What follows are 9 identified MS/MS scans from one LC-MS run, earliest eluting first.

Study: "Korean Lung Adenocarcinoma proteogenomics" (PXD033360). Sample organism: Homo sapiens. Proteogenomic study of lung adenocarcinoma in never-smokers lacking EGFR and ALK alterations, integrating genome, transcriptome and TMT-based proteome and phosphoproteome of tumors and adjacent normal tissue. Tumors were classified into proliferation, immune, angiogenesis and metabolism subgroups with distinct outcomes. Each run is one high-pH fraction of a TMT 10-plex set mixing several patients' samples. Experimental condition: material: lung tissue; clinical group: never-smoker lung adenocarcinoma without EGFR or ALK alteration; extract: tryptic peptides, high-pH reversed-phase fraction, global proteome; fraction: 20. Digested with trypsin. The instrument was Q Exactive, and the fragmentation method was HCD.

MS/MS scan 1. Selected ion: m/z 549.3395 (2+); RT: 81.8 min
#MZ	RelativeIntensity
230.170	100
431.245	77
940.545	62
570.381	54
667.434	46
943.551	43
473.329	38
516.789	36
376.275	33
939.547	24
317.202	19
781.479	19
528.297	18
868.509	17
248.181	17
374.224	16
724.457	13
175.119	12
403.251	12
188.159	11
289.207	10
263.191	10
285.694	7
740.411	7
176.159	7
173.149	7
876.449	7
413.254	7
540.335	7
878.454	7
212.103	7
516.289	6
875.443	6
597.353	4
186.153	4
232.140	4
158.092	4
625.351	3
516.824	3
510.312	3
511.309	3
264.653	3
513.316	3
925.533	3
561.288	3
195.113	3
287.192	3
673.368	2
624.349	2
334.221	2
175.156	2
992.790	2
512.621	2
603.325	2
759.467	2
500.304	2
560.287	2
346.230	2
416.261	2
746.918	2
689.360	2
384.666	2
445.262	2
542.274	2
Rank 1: [TMT6plex]-SGGPPPK[TMT6plex]
Conf.: 99%
Competing matches: n/a
Fragment assignments: 195.113 -> internal PP; 212.103 -> internal GGP; 230.170 -> tag ion; 289.207 -> a1; 317.202 -> b1; 334.221 -> y4^2; 346.230 -> a2; 374.224 -> b2; 376.275 -> y1; 403.251 -> a3; 431.245 -> b3; 473.329 -> y2; 500.304 -> a4; 528.297 -> b4; 540.335 -> precursor-H2O^2; 570.381 -> y3; 597.353 -> a5; 625.351 -> b5; 667.434 -> y4; 724.457 -> y5; 781.479 -> y6

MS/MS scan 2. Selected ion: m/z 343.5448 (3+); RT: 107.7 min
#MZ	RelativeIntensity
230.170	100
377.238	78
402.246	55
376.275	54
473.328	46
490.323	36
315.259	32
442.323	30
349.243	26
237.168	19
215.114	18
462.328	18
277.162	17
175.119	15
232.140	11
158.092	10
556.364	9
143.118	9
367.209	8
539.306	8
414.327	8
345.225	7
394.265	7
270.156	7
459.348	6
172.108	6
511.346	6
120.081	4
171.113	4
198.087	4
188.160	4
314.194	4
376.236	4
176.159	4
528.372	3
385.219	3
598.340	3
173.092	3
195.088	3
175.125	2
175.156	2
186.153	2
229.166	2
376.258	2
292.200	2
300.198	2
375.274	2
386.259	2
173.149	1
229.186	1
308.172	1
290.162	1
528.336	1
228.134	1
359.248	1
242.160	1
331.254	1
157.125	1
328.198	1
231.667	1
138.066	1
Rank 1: [TMT6plex]-FIHGIGR
Conf.: 99%
Competing matches: n/a
Fragment assignments: 120.081 -> immonium F; 143.118 -> internal GI-CO; 158.092 -> y1-NH3; 171.113 -> internal GI; 175.119 -> y1; 195.088 -> internal HG; 215.114 -> y2-NH3; 228.134 -> internal GIG; 230.170 -> tag ion; 232.140 -> y2; 270.156 -> y5^2; 308.172 -> internal IHG; 314.194 -> b3^2; 328.198 -> y3-NH3; 345.225 -> y3; 349.243 -> a1; 377.238 -> b1; 385.219 -> y4-NH3; 402.246 -> y4; 462.328 -> a2; 490.323 -> b2; 539.306 -> y5

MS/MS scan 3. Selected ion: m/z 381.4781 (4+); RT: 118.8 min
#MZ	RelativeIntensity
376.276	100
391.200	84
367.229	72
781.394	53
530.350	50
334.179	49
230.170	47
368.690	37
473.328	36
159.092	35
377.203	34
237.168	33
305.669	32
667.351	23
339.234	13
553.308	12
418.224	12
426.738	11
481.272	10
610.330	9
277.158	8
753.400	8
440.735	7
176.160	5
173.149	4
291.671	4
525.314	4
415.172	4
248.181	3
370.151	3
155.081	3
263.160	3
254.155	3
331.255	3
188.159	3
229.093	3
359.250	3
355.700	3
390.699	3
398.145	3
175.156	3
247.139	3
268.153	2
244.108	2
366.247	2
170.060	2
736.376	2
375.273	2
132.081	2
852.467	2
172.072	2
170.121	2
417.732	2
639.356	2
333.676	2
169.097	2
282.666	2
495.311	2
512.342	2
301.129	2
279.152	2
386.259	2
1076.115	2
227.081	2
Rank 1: [TMT6plex]-HWGGNVLGPK[TMT6plex]
Conf.: 99%
Competing matches: n/a
Fragment assignments: 155.081 -> internal GP; 159.092 -> immonium W; 172.072 -> internal GN; 229.093 -> internal GGN; 230.170 -> tag ion; 237.168 -> y2^2; 244.108 -> internal WG; 268.153 -> b2-H2O^2; 277.158 -> b2^2; 301.129 -> internal WGG; 305.669 -> b3^2; 334.179 -> b4^2; 339.234 -> a1; 359.250 -> y1-NH3; 367.229 -> b1; 376.276 -> y1; 391.200 -> b5^2; 415.172 -> internal WGGN; 440.735 -> b6^2; 473.328 -> y2; 512.342 -> y3-H2O; 525.314 -> a2; 530.350 -> y3; 553.308 -> b2; 610.330 -> b3; 639.356 -> a4; 667.351 -> b4; 753.400 -> a5; 781.394 -> b5

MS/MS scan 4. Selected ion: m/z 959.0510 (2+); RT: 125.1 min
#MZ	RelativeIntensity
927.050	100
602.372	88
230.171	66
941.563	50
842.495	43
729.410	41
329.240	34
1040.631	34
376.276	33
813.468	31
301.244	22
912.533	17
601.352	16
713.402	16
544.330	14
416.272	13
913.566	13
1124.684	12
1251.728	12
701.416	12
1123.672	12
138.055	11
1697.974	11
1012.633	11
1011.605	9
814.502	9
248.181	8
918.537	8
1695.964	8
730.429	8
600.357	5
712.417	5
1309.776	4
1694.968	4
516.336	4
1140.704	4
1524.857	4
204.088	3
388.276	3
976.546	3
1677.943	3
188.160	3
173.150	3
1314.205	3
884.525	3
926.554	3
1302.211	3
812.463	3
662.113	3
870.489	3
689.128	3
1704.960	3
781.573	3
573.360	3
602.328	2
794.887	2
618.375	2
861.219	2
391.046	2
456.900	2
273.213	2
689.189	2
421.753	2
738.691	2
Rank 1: [TMT6plex]-VSQGQLVVM[Oxidation]QPEK[TMT6plex]
Conf.: 99%
Competing matches: n/a
Fragment assignments: 230.171 -> tag ion; 301.244 -> a1; 329.240 -> b1; 376.276 -> y1; 388.276 -> a2; 416.272 -> b2; 516.336 -> a3; 544.330 -> b3; 573.360 -> a4; 601.352 -> b4; 602.372 -> y3; 701.416 -> a5; 712.417 -> y4-H2O; 713.402 -> y4-NH3; 729.410 -> b5; 730.429 -> y4; 813.468 -> y5-CH4SO; 814.502 -> a6; 842.495 -> b6; 912.533 -> y6-CH4SO; 913.566 -> a7; 927.050 -> precursor-CH4SO^2; 941.563 -> b7; 1011.605 -> y7-CH4SO; 1012.633 -> a8; 1040.631 -> b8; 1123.672 -> b9-CH4SO; 1124.684 -> y8-CH4SO; 1251.728 -> b10-CH4SO; 1309.776 -> y10-CH4SO; 1524.857 -> y12-CH4SO

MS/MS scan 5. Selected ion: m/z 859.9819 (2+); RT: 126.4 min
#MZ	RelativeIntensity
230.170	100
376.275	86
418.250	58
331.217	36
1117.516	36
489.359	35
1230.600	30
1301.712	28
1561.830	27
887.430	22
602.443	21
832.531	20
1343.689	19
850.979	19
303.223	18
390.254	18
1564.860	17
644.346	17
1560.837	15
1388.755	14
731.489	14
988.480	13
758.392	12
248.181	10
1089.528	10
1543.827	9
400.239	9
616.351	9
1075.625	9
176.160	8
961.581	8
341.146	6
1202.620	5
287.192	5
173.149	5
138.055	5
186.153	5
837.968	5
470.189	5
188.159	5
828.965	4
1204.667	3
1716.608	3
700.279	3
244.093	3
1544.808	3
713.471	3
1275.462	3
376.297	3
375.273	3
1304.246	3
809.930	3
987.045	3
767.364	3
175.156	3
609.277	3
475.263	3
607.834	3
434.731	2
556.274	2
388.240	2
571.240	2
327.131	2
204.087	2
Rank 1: [TMT6plex]-TSPENETELIK[TMT6plex]
Conf.: 99%
Competing matches: n/a
Fragment assignments: 230.170 -> tag ion; 244.093 -> internal EN; 303.223 -> a1; 331.217 -> b1; 341.146 -> internal PEN; 376.275 -> y1; 390.254 -> a2; 400.239 -> b2-H2O; 418.250 -> b2; 470.189 -> internal PENE; 489.359 -> y2; 571.240 -> internal PENET; 602.443 -> y3; 616.351 -> a4; 644.346 -> b4; 700.279 -> internal PENETE; 713.471 -> y4-H2O; 731.489 -> y4; 758.392 -> b5; 832.531 -> y5; 850.979 -> precursor-H2O^2; 887.430 -> b6; 961.581 -> y6; 988.480 -> b7; 1075.625 -> y7; 1089.528 -> a8; 1117.516 -> b8; 1204.667 -> y8; 1230.600 -> b9; 1301.712 -> y9; 1343.689 -> b10; 1388.755 -> y10

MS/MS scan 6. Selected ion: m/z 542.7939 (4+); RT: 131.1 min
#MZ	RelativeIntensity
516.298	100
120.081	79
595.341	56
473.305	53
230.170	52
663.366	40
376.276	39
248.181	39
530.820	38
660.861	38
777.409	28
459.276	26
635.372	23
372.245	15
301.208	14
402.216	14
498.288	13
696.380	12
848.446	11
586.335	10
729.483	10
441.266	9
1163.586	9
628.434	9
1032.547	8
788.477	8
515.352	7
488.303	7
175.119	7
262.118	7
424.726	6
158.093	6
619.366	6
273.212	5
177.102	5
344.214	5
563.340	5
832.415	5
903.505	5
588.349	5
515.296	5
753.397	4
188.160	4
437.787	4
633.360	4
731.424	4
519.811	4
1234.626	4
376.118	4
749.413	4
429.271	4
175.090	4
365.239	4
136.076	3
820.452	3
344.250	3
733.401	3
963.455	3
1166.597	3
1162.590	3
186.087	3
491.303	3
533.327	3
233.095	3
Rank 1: [TMT6plex]-AASGFNAMEDAQTLRK[TMT6plex]
Conf.: 99%
Competing matches: n/a
Fragment assignments: 120.081 -> immonium F; 158.093 -> internal NA-CO; 186.087 -> internal NA; 230.170 -> tag ion; 262.118 -> internal FN; 273.212 -> a1; 301.208 -> b1; 344.250 -> a2; 372.245 -> b2; 376.118 -> internal MED; 376.276 -> y1; 429.271 -> y5-NH3^2; 437.787 -> y5^2; 441.266 -> b3-H2O; 459.276 -> b3; 473.305 -> y6^2; 488.303 -> a4; 498.288 -> b4-H2O; 515.352 -> y2-NH3; 516.298 -> b4; 530.820 -> y7^2; 586.335 -> y8-H2O^2; 595.341 -> y8^2; 628.434 -> y3-NH3; 635.372 -> a5; 660.861 -> y9^2; 663.366 -> b5; 696.380 -> y10^2; 729.483 -> y4-NH3; 749.413 -> a6; 753.397 -> y11^2; 777.409 -> b6; 820.452 -> a7; 848.446 -> b7

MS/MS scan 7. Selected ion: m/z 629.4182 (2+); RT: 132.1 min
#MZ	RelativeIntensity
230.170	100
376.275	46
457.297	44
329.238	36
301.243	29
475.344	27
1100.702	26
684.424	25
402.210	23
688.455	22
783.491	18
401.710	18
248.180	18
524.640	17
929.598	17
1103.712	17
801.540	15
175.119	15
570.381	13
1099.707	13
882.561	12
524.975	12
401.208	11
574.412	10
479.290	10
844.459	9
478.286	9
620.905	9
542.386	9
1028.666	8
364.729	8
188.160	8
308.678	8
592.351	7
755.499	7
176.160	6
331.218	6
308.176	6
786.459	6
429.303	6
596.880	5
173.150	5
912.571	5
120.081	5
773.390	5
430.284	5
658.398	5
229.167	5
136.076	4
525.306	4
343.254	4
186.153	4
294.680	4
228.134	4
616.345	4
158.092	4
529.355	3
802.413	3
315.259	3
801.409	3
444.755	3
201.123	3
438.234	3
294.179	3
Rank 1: [TMT6plex]-VQINVVK[TMT6plex]
Conf.: 99%
Competing matches: n/a
Fragment assignments: 228.134 -> internal IN; 230.170 -> tag ion; 301.243 -> a1; 329.238 -> b1; 376.275 -> y1; 429.303 -> a2; 457.297 -> b2; 475.344 -> y2; 542.386 -> a3; 570.381 -> b3; 574.412 -> y3; 620.905 -> precursor-NH3^2; 684.424 -> b4; 688.455 -> y4; 755.499 -> a5; 783.491 -> b5; 801.540 -> y5; 882.561 -> b6; 912.571 -> y6-NH3; 929.598 -> y6

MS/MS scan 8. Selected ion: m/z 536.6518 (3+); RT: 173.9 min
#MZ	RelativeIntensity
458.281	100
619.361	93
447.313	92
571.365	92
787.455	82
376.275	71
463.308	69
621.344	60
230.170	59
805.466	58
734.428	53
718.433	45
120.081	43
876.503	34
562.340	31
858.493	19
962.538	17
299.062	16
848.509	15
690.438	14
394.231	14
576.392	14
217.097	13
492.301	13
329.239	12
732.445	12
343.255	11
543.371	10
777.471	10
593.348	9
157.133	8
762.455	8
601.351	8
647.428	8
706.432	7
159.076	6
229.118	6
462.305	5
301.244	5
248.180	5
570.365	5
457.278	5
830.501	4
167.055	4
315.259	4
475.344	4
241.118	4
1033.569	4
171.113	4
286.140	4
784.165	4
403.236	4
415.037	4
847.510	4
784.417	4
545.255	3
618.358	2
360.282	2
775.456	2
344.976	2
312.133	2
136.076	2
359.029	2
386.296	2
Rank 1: [TMT6plex]-LDLFSALGDAK[TMT6plex]
Conf.: 99%
Competing matches: n/a
Fragment assignments: 120.081 -> immonium F; 159.076 -> internal SA; 171.113 -> internal LG; 229.118 -> internal DL; 230.170 -> tag ion; 286.140 -> internal LGD; 315.259 -> a1; 343.255 -> b1; 376.275 -> y1; 447.313 -> y2; 458.281 -> b2; 543.371 -> a3; 562.340 -> y3; 571.365 -> b3; 601.351 -> y4-H2O; 619.361 -> y4; 690.438 -> a4; 718.433 -> b4; 732.445 -> y5; 777.471 -> a5; 787.455 -> b5-H2O; 805.466 -> b5; 848.509 -> a6; 858.493 -> b6-H2O; 876.503 -> b6

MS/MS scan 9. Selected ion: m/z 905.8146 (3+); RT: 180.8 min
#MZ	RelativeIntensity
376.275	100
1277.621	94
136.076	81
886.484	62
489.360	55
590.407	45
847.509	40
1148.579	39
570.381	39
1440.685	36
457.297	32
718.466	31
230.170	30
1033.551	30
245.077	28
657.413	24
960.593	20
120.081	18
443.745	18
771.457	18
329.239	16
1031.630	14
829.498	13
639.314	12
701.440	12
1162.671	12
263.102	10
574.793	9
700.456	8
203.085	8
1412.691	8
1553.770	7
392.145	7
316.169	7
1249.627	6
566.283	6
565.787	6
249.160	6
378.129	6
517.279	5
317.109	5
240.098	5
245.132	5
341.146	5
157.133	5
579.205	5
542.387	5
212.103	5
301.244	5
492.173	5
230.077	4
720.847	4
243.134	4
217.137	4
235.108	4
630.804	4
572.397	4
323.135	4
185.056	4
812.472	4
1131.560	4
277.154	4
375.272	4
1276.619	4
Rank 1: [TMT6plex]-VQLSNDFDEYIMAIEQTIK[TMT6plex]
Conf.: 99%
Competing matches: n/a
Fragment assignments: 120.081 -> immonium F; 136.076 -> immonium Y; 203.085 -> internal MA; 217.137 -> internal IM-CO; 230.077 -> internal ND; 230.170 -> tag ion; 235.108 -> internal DF-CO; 243.134 -> internal IE; 245.077 -> internal DE; 245.132 -> internal IM; 249.160 -> internal YI-CO; 263.102 -> internal DF; 277.154 -> internal YI; 301.244 -> a1; 316.169 -> internal IMA; 317.109 -> internal SND; 329.239 -> b1; 376.275 -> y1; 378.129 -> internal DFD; 392.145 -> internal FDE; 457.297 -> b2; 489.360 -> y2; 492.173 -> internal NDFD; 542.387 -> a3; 570.381 -> b3; 572.397 -> y3-H2O; 590.407 -> y3; 657.413 -> b4; 700.456 -> y4-H2O; 701.440 -> y4-NH3; 718.466 -> y4; 771.457 -> b5; 829.498 -> y5-H2O; 847.509 -> y5; 886.484 -> b6; 960.593 -> y6; 1031.630 -> y7; 1033.551 -> b7; 1131.560 -> b8-NH3; 1148.579 -> b8; 1162.671 -> y8; 1249.627 -> a9; 1277.621 -> b9; 1412.691 -> a10; 1440.685 -> b10; 1553.770 -> b11